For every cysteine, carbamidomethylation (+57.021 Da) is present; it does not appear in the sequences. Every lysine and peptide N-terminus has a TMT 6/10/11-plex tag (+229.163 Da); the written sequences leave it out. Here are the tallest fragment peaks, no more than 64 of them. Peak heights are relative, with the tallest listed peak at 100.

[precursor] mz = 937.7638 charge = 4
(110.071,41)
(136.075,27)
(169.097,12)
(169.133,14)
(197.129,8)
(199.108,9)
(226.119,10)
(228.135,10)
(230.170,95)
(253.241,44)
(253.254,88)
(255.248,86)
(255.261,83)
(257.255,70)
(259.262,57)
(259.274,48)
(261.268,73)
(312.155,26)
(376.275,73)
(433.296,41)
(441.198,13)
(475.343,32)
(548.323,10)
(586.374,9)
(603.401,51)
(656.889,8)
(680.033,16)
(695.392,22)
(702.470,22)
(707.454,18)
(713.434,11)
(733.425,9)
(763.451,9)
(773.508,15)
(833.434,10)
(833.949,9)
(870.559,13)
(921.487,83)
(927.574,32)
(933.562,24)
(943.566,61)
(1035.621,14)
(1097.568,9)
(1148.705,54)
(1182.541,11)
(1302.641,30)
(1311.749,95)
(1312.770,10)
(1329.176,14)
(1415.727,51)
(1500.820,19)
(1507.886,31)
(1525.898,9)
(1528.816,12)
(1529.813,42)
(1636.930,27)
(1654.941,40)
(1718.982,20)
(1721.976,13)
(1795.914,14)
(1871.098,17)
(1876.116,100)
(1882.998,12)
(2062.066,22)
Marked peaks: {"110.07": "H immonium", "226.12": "GPA internal", "230.17": "intact tag", "376.28": "y(1)+", "475.34": "y(2)+", "586.37": "y(3)-NH3+", "603.40": "y(3)+", "702.47": "y(4)+", "773.51": "y(5)+", "833.43": "b(12)++", "870.56": "y(6)+", "927.57": "y(7)+", "1302.64": "b(9)+", "1415.73": "b(10)+", "1500.82": "a(11)+", "1528.82": "b(11)+", "2062.07": "b(16)-H2O+"}
Hits:
1. STDRNEQIELLHELATIADTNNLGPAVQVK	90%
Modified residues: only the fixed ones | Chemical formula: C156[13C]8H273N43[15N]2O54 | Calculated monoisotopic mass: 3747.0209 Da | Error: +1.4 ppm | Explained intensity: 26% | Protein match: Eukaryotic translation initiation factor 3 subunit C (MGAL_10B020145, A0A8B6D4L3) | Species: Mytilus galloprovincialis | Precursor neutral mass: 3747.026 Da

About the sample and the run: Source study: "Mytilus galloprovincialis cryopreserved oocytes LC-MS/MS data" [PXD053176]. Origin (species): Mytilus galloprovincialis. Conditions of this sample: material: oocytes; multiplexed conditions: seawater control, DMSO 1.5 M, ethylene glycol 1.5 M, each cryoprotectant with flash freezing or monitored slow freezing; fraction: 5. For digestion, trypsin was used. Recorded on LTQ Orbitrap Elite.